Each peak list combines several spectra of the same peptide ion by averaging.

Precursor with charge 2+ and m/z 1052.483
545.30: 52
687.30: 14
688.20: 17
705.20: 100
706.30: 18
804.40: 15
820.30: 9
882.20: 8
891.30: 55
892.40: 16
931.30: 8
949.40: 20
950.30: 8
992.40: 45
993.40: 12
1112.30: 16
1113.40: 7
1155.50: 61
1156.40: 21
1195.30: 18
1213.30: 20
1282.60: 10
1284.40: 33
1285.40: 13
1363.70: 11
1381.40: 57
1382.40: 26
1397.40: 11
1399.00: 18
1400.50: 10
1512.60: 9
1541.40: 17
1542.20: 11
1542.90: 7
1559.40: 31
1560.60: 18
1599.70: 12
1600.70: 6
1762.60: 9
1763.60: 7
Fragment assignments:
y4: 545.30
y5 +C[Carbamidomethyl]: 705.20
y6 +V: 804.40
y7 +S: 891.30
y8 +T: 992.40
y9 +Y: 1155.50
y10 +E: 1284.40
y11 +L: 1397.40
y12 +D: 1512.60
y13 +S: 1599.70
y14 +Y: 1762.60
y14++: 882.20
b7: 820.30
b8 +E: 949.40
b9 +Y: 1112.30
b10 +T: 1213.30
b13 +SVC[Carbamidomethyl]: 1559.40
y5-H2O: 687.30
y5-NH3: 688.20
b8-H2O: 931.30
b10-H2O: 1195.30
b11-H2O: 1282.60
y5 M+1: 706.30
y7 M+1: 892.40
b8 M+1: 950.30
y8 M+1: 993.40
b9 M+1: 1113.40
y9 M+1: 1156.40
y10 M+1: 1285.40
b13 M+1: 1560.60
y13 M+1: 1600.70
y14 M+1: 1763.60
Peptide: IVEYSDLEYTSVC[Carbamidomethyl]PWDK
Probability: 0.99
Mods: carbamidomethylation on C13
Theoretical neutral mass: 2102.9507 Da
Bond coverage: 11 of 16

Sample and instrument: Sample from Schizosaccharomyces pombe. Fragmentation mode: CID. Fragment tolerance: 0.5 m/z.